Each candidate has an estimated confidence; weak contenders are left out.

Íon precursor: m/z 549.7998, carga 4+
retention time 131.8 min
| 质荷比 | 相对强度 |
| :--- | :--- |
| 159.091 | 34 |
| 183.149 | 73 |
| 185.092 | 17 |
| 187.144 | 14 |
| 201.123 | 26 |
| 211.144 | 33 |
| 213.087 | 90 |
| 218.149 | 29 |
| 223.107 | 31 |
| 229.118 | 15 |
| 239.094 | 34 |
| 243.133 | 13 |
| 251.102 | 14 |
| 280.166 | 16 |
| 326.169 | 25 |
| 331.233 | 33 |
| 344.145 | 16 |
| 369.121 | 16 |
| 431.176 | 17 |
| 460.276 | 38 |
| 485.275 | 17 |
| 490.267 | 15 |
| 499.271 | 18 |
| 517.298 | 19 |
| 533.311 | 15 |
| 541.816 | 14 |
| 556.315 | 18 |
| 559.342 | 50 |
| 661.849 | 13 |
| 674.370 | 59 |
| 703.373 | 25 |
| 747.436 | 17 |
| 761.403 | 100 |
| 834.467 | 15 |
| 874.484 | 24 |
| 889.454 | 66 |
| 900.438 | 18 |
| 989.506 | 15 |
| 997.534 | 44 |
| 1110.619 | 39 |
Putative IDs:
  KKFETLSYLPDLSDVELAK: firm, 99%
Calculated mass: 2195.1726 Da | Mass error: -1.1 ppm | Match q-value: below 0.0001 | Order not shown by the fragments: K1-E4, T5-L6, A18-K19
Fragment assignments:
  761.403 y7
  213.087 int PD
  183.149 int LP-28
  674.370 y6
  559.342 y5
  997.534 b8
  1110.619 b9
  460.276 y4
  331.233 y3
  211.144 int LP
  223.107 int SY-28
  218.149 y2
  201.123 y2-17
  326.169 int LPD
  874.484 y8
  499.271 b8^2
  747.436 b6
  185.092 int PD-28
  431.176 int DLSD
  344.145 int DVE
  490.267 b8-18^2
  989.506 y9
  533.311 b4
  229.118 int DL
  834.467 b7
  251.102 int SY
  243.133 int EL
  661.849 b11^2

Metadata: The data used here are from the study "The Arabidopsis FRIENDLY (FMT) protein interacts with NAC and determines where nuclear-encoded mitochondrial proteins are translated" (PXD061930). Sample organism: Arabidopsis thaliana. Conditions of this sample: material: seedlings; time: 8 days growth, 6 h biotin labelling; medium: liquid medium; extract: streptavidin-purified biotinylated proteins, on-bead trypsin digest. The enzyme used for digestion was trypsin. Data were collected on Q Exactive Plus.